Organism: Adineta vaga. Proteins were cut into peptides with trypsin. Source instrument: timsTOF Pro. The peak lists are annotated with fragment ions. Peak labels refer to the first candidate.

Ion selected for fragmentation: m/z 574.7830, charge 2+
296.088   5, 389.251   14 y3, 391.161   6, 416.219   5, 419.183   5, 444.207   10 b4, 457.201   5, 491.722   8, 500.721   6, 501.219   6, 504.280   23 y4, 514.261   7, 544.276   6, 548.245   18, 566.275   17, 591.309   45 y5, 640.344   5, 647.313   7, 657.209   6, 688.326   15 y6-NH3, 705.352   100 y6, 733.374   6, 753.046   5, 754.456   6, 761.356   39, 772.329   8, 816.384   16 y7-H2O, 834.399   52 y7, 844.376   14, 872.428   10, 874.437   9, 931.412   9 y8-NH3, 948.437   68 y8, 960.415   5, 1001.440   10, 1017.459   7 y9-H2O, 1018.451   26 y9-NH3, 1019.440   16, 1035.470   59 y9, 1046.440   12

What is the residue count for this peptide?
Length: 10 residues.

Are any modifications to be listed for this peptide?
Negative.

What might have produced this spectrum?
LSNENSDLTR
Estimated probability: 99%

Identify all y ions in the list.
y3, y4, y5, y6, y7, y8 and y9.

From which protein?
Myosin heavy chain (EDS130_LOCUS4622, A0A813SKR0, Adineta ricciae), residues 657 to 666; the same sequence is also encoded elsewhere (other genes: 2).

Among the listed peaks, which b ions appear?
b4.